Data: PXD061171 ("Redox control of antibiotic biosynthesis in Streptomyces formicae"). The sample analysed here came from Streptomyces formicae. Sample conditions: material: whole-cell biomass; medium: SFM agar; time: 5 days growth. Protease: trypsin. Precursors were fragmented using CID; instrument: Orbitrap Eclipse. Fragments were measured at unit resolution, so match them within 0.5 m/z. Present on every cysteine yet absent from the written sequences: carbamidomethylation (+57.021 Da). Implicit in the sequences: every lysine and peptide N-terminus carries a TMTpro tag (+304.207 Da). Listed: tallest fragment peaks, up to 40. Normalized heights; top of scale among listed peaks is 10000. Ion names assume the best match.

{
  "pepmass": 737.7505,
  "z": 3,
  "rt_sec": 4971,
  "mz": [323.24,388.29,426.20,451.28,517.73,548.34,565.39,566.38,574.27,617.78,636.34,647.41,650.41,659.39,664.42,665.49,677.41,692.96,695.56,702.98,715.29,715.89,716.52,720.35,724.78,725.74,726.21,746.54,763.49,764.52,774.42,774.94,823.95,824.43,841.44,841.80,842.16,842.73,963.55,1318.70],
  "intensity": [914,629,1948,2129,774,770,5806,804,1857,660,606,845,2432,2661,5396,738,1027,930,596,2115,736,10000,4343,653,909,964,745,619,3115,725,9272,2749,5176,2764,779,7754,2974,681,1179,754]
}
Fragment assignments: 715.89 b11-18^2, 774.42 b12^2, 565.39 y2, 664.42 y3, 823.95 b13^2, 763.49 y4, 659.39 b10-18^2, 451.28 y1, 574.27 b8^2, 963.55 b6, 724.78 b11^2, 647.41 y3-17, 566.38 y2 isotope, 517.73 b7^2, 548.34 y2-17, 665.49 y3 isotope, 764.52 y4 isotope, 617.78 b9^2, 746.54 y4-17
Peptide: EDVEGEALSTLVVNK, probability 0.90
Mods: only the fixed ones | Elemental formula: C84[13C]14H165N19[15N]4O33 | Monoisotopic mass: 2210.2291 Da | Precursor error: +0.2 ppm | Explained intensity: 59% | Backbone bonds with an ion: 8 of 14 | Observed mass: 2210.230 Da | Stretches of unproven order: E1-E6, T10-L11